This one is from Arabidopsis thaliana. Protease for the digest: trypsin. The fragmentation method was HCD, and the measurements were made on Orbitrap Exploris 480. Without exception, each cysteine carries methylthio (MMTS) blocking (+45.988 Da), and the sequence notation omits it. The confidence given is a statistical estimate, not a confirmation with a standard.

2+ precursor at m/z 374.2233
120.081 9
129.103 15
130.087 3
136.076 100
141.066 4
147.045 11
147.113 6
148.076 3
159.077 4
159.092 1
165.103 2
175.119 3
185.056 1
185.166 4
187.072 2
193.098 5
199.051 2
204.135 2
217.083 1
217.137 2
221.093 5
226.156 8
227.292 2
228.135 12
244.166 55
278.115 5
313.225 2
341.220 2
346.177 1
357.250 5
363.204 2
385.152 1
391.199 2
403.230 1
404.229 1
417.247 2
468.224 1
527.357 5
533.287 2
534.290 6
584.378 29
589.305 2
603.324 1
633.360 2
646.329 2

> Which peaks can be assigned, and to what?
y1 147.113 | y2 244.166 | y3 357.250 | y5 527.357 | y6 584.378 | b2 221.093 | b3 278.115 | b4 391.199 | y1-H2O 129.103 | y1-NH3 130.087 | y2-H2O 226.156 | a2 193.098 | a4 363.204 | int. GGL 228.135 | int. GGLL 341.220 | Y immonium 136.076

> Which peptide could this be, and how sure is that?
  YGGLLPK [confident, 99%]

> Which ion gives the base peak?
The peak at m/z 136.076 belongs to Y immonium, i.e. the immonium ion of tyrosine.